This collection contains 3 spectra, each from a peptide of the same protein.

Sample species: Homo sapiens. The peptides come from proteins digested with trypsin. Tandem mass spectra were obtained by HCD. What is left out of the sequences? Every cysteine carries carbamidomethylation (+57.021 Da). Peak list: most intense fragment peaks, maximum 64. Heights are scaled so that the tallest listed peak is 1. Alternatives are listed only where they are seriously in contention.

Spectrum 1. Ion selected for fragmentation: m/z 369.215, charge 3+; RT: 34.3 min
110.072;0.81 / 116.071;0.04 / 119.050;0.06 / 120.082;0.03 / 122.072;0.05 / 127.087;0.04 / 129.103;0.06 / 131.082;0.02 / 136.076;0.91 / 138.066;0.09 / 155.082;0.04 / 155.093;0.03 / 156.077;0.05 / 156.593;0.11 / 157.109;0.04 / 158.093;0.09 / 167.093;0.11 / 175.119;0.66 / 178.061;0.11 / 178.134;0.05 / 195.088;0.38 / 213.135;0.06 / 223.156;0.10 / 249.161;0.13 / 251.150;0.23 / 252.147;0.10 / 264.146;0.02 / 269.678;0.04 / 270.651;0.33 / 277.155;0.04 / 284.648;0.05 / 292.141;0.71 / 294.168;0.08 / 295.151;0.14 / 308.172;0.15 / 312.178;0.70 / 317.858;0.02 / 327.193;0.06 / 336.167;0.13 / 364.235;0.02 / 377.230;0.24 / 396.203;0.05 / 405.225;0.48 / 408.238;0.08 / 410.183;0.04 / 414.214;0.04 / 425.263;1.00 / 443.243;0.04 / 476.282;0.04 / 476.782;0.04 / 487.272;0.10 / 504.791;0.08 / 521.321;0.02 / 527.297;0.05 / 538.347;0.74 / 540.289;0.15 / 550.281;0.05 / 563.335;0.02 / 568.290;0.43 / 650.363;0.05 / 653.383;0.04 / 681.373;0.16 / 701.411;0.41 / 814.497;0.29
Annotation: y1 +R 175.119; y2 +H 312.178; y2^2 156.593; y3 +L 425.263; y3^2 213.135; y4 +L 538.347; y4^2 269.678; y5 +Y 701.411; y6 +L 814.497; y7^2 +H 476.282; y7^3 317.858; y8^2 +G 504.791; b2 +PG 155.082; b3 +H 292.141; b4 +L 405.225; b5 +Y 568.290; b5^2 284.648; b6 +L 681.373; y1-H2O 157.109; y1-NH3 158.093; y2-H2O 294.168; y2-NH3 295.151; y3-NH3 408.238; y4-NH3 521.321; b5-H2O 550.281; a2 127.087; a3 264.146; a4 377.230; a6 653.383; int GH-CO 167.093; int GH 195.088; int HL-CO 223.156; int LY-CO 249.161; int HL 251.150; int LY 277.155; int GHL 308.172; int LLH 364.235; int HLY 414.214; int HLYL 527.297; imm(H) 110.072; imm(Y) 136.076; y7^2 iso1 476.782
Peptide call: PGHLYLLHR
Conf.: 0.99

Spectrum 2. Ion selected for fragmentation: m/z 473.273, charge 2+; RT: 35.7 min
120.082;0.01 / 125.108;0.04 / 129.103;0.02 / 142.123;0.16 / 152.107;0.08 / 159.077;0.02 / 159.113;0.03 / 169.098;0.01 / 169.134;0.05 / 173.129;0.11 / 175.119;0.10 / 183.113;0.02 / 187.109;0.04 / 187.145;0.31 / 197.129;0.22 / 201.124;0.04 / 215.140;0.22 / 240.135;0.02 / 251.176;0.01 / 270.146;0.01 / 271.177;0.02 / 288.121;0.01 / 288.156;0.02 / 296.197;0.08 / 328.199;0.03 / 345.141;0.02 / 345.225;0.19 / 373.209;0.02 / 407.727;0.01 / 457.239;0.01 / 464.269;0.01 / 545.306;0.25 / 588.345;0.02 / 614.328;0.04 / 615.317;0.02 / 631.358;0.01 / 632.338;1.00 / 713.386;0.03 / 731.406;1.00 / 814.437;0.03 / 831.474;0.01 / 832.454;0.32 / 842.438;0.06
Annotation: y1 +R 175.119; y3 +GI 345.225; y5 +AQ[Deamidated] 545.306; y6 +S 632.338; y7 +V 731.406; y8 +T 832.454; b2 +LT 215.140; y2-NH3 271.177; y3-NH3 328.199; y4-NH3 457.239; y6-H2O 614.328; y6-NH3 615.317; y8-H2O 814.437; y8-H2O^2 407.727; b2-H2O 197.129; b3-H2O 296.197; a2 187.145; precursor-H2O^2 464.269; int SA 159.077; int VS-CO 159.113; int VS-H2O 169.098; int TV-CO 173.129; int TV-H2O 183.113; int VS 187.109; int TV 201.124; int TVS-H2O 270.146; int SAQ[Deamidated] 288.121; int TVS 288.156; int SAQ[Deamidated]G 345.141
Peptide call: LTVSAQ[Deamidated]GIR
Conf.: 0.99

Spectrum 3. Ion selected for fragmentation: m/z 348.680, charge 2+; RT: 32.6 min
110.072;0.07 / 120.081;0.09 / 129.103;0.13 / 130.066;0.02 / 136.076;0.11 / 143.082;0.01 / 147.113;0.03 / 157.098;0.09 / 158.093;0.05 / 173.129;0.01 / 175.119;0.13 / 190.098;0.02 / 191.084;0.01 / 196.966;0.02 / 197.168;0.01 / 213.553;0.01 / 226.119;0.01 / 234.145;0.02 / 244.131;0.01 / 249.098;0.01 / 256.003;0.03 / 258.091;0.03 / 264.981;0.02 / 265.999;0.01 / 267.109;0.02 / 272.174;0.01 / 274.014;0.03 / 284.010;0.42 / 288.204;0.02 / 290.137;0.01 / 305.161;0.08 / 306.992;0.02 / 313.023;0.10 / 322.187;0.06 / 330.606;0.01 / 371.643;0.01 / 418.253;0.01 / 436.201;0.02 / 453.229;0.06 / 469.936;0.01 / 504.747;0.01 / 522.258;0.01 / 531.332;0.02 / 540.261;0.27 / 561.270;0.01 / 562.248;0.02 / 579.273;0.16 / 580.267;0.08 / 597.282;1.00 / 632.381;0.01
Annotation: y1 +R 175.119; y2 +F 322.187; y3 +M 453.229; y4 +S 540.261; y5 +G 597.282; b2 +VG 157.098; b3 +S 244.131; y1-NH3 158.093; y2-NH3 305.161; y3-NH3 436.201; y5-H2O 579.273; y5-H2O^2 290.137; b3-H2O 226.119; a2 129.103; imm(F) 120.081
Peptide call: VGSMFR
Conf.: 0.99

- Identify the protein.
  Protein FAM43A (FAM43A, Q8N2R8).

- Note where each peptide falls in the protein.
  VGSMFR (50-55), LTVSAQGIR (111-119), PGHLYLLHR (131-139).

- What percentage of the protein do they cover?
  That is 24 of 423 residues, so 6%.